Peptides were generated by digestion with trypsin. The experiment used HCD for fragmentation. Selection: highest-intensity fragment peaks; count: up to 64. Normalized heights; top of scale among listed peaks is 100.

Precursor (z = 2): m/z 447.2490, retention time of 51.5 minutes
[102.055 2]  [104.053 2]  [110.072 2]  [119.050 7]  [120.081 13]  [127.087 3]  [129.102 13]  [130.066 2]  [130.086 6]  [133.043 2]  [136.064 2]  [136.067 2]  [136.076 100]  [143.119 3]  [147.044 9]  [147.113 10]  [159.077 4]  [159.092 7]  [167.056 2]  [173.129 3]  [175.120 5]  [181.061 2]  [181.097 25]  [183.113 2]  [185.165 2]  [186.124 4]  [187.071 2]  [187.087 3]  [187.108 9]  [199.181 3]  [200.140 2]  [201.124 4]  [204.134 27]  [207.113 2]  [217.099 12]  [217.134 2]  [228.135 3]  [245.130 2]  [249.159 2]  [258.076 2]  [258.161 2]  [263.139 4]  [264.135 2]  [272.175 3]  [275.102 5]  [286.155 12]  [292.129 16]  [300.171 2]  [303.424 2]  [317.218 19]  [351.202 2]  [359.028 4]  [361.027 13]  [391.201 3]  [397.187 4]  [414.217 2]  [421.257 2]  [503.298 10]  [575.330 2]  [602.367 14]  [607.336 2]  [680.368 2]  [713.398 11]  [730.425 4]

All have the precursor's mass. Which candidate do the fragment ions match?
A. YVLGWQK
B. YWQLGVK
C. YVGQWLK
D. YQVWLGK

(D)
Matched ions (b and y): 3 for A, 2 for B, 3 for C and 8 for D.

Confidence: 0.99
Peak annotations: 136.076 imm Y, 204.134 y2, 317.218 y3, 292.129 b2, 602.367 y5, 129.102 y1-H2O, 286.155 int VW, 713.398 y6-NH3, 147.113 y1, 503.298 y4, 187.108 y2-NH3, 159.092 imm W, 130.086 y1-NH3, 275.102 b2-NH3, 186.124 y2-H2O, 730.425 y6, 272.175 int WL-CO, 228.135 int QV, 391.201 b3, 200.140 int QV-CO, 264.135 a2, 300.171 int WL, 258.161 int VW-CO, 414.217 int QVW